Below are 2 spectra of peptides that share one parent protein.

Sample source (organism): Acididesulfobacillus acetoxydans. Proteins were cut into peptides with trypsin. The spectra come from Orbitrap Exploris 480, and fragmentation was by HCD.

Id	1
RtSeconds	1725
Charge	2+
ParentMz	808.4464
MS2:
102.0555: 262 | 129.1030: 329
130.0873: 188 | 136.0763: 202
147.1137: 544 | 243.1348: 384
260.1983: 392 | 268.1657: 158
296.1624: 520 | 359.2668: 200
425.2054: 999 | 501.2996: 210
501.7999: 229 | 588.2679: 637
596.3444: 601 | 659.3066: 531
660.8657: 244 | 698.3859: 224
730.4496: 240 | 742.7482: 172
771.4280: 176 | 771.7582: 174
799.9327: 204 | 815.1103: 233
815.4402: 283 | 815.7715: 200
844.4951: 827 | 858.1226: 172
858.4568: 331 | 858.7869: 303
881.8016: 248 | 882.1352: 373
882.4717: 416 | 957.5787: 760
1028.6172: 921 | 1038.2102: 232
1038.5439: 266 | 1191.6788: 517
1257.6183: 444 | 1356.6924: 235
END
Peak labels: {"y1 +K": 147.1137, "y2 +L": 260.1983, "y3 +V": 359.2668, "y6 +KQD": 730.4496, "y7 +N": 844.4951, "y8 +I": 957.5787, "y9 +A": 1028.6172, "y10 +Y": 1191.6788, "y10++": 596.3444, "y11++ +E": 660.8657, "b3 +(pyro)-QAL": 296.1624, "b4 +E": 425.2054, "b5 +Y": 588.2679, "b6 +A": 659.3066, "b11": 1257.6183, "b12 +V": 1356.6924, "y1-H2O": 129.1030, "y1-NH3": 130.0873, "a3": 268.1657, "parent-NH3++": 799.9327, "internal LE": 243.1348, "immonium E": 102.0555, "immonium Y": 136.0763}
Top hit: (pyro)-QALEYAINKQDVLK
Est. probability: 0.99

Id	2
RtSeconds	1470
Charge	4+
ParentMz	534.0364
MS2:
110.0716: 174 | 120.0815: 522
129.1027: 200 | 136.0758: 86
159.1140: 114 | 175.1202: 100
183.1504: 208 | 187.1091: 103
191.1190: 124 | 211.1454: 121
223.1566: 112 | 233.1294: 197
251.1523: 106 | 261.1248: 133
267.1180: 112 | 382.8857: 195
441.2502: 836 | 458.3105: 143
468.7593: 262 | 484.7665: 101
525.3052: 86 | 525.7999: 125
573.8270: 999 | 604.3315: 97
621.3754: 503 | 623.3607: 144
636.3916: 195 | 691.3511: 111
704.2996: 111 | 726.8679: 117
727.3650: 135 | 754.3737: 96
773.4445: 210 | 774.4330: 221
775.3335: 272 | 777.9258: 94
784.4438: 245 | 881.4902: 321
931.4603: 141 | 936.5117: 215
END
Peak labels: {"y1 +R": 175.1202, "y5": 636.3916, "y6 +H": 773.4445, "y7 +Y": 936.5117, "y7++": 468.7593, "y8++ +I": 525.3052, "y9++ +P": 573.8270, "y9+++": 382.8857, "y10++ +V": 623.3607, "b6": 704.2996, "b7 +A": 775.3335, "internal PI-CO": 183.1504, "internal PI": 211.1454, "immonium H": 110.0716, "immonium F": 120.0815, "immonium Y": 136.0758}
Top hit: QIM(ox)EDAAIVPIYHSKVFR
Est. probability: 0.99

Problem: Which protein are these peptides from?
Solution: Periplasmic oligopeptide-binding protein (DEACI_1014, A0A8S0WWL1).

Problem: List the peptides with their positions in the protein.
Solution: QALEYAINKQDVLK (340-353), QIMEDAAIVPIYHSKVFR (517-534).

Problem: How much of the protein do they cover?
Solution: Coverage: 32 of 569 residues, 6%.